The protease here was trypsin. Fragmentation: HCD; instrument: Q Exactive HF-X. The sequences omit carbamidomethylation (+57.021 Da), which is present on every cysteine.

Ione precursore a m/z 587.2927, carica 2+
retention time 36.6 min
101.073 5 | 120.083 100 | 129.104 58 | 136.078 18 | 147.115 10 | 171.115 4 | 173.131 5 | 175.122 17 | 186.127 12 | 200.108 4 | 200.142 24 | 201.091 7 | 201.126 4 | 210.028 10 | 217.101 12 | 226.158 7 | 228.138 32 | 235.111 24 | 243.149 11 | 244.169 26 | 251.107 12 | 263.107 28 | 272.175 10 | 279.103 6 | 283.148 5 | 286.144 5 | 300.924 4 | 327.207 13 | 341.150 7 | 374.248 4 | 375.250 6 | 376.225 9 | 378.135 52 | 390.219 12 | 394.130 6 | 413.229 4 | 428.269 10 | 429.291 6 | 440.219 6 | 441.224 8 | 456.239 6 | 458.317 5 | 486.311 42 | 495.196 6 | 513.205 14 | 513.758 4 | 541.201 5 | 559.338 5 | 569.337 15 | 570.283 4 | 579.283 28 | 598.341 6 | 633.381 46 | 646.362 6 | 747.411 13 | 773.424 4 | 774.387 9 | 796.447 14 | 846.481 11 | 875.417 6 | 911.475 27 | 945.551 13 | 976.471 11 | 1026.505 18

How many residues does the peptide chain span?
Peptide length = 10 residues.

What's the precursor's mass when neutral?
1172.571 Da, calculated as (m/z − 1.00728) × 2.

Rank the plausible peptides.
FDDYFGGKPK
Certainty: 99%

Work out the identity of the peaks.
[(147.115, "y1"), (244.169, "y2"), (429.291, "y4"), (486.311, "y5"), (633.381, "y6"), (796.447, "y7"), (911.475, "y8"), (456.239, "y8(2+)"), (1026.505, "y9"), (513.758, "y9(2+)"), (263.107, "b2"), (378.135, "b3"), (541.201, "b4"), (129.104, "y1-18"), (226.158, "y2-18"), (235.111, "a2"), (513.205, "a4"), (186.127, "int. GK"), (243.149, "int. GGK"), (251.107, "int. DY-28"), (279.103, "int. DY"), (390.219, "int. FGGK"), (394.130, "int. DDY"), (120.083, "imm(F)"), (136.078, "imm(Y)")]

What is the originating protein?
ABC transporter substrate-binding protein (CNY62_11230, A0A1D2KW31, Brochothrix thermosphacta), residues 218 to 227 (other genes whose proteins hold it: 1).

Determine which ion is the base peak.
The signal at m/z 120.083 corresponds to imm(F), namely the immonium ion of phenylalanine.